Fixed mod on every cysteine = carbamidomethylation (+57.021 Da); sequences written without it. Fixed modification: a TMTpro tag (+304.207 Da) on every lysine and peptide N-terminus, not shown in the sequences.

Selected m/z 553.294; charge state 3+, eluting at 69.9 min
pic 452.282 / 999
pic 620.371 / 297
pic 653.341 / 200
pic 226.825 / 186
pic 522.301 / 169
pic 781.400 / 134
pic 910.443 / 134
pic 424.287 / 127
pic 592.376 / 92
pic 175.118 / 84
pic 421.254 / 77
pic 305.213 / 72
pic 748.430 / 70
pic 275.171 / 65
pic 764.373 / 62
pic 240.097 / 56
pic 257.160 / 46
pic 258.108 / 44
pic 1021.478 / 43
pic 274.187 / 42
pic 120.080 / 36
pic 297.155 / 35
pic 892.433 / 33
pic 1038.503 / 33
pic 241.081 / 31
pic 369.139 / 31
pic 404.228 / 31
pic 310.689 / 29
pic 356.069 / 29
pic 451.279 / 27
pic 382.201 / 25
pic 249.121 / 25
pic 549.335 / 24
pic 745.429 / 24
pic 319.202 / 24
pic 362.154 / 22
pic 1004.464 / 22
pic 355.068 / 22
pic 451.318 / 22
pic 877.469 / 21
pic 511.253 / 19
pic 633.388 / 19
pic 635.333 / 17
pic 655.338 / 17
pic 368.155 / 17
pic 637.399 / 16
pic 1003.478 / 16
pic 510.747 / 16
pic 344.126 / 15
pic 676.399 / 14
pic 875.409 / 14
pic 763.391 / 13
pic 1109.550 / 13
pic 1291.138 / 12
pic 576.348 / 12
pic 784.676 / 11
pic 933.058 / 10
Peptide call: FPAQEQMTFVR
Reliability: almost certain
Modified residues: only the fixed ones; Theoretical neutral mass: 1656.8619 Da; Intensity explained: 81%; Backbone bonds with an ion: 10 of 10; Stretches of unproven order: none
Annotation: y1 at 175.118 | y2 at 274.187 | y3 at 421.254 | y4 at 522.301 | y5 at 653.341 | y6 at 781.400 | y7 at 910.443 | y8 at 1038.503 | b1 at 452.282 | b2 at 549.335 | b3 at 620.371 | b4 at 748.430 | b5 at 877.469 | y2-NH3 at 257.160 | y3-NH3 at 404.228 | y5-H2O at 635.333 | y6-H2O at 763.391 | y6-NH3 at 764.373 | y6-H2O^2 at 382.201 | y7-H2O at 892.433 | y8-NH3 at 1021.478 | y8-H2O^2 at 510.747 | a1 at 424.287 | a3 at 592.376 | QE-H2O internal at 240.097 | TF internal at 249.121 | QE internal at 258.108 | PAQ internal at 297.155 | imm. F at 120.080 | intact tag at 305.213 | y8-H2O^2 isotope at 511.253

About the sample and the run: Proteins were cut into peptides with trypsin. The mass spectrometer was Orbitrap Fusion Lumos.